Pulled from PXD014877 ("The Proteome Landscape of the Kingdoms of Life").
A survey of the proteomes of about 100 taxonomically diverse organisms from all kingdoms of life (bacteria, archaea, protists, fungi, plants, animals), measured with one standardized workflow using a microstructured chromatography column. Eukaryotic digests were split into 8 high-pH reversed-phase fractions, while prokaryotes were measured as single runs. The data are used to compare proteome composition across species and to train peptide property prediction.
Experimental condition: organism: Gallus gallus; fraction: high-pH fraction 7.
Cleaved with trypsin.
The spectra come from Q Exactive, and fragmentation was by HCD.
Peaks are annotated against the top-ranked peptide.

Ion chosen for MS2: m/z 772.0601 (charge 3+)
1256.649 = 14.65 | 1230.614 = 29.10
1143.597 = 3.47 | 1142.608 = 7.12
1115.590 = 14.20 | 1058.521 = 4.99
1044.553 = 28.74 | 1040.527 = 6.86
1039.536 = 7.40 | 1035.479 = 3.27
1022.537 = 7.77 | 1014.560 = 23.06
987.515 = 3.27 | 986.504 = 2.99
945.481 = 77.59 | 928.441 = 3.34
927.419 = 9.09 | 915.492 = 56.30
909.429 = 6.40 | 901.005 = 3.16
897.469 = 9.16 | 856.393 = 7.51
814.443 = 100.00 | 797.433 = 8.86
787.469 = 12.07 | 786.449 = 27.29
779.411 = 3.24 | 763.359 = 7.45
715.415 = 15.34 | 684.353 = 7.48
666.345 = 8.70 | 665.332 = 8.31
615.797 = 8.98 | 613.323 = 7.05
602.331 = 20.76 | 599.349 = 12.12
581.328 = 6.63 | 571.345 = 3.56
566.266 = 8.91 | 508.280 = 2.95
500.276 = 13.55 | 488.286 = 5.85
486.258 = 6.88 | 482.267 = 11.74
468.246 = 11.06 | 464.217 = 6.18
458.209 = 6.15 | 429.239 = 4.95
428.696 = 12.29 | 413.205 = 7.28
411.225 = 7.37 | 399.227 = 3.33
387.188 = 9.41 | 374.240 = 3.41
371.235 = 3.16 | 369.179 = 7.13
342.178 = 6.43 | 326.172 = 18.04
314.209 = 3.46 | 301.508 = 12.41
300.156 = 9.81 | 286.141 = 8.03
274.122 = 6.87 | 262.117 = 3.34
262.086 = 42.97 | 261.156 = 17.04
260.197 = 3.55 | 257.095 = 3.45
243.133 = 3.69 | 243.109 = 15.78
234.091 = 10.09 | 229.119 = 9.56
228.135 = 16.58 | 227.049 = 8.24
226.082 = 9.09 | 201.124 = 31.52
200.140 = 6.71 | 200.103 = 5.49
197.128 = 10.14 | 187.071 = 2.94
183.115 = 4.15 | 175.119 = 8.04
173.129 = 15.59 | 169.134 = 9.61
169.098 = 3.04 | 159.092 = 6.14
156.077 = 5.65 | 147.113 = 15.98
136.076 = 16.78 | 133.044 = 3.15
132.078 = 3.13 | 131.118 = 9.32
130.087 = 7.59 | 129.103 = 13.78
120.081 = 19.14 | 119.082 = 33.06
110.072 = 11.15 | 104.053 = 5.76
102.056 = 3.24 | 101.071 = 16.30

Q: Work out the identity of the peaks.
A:
y1	147.113
y2	261.156
y3	374.240
y4	488.286
y5	602.331
y6	715.415
y7	786.449
y8	915.492
y9	1014.560
y10	1142.608
y11	1256.649
b2	262.086
b4	458.209
b10	1058.521
y1-18	129.103
y1-17	130.087
y8-18	897.469
b8-18	856.393
b9-18	927.419
b10-18	1040.527
a2	234.091
int(VEA)	300.156
int(PVE)	326.172
int(NQV)	342.178
int(PVES)	413.205
int(PVESLS)	613.323
Imm-Q	101.071
Imm-E	102.056
Imm-C(cam)	133.044

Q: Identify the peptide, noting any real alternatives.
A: TC[+57.0215]PVESLSAINQVEALNNLNK, 0.99

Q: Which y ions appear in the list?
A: y1, y2, y3, y4, y5, y6, y7, y8, y9, y10 and y11.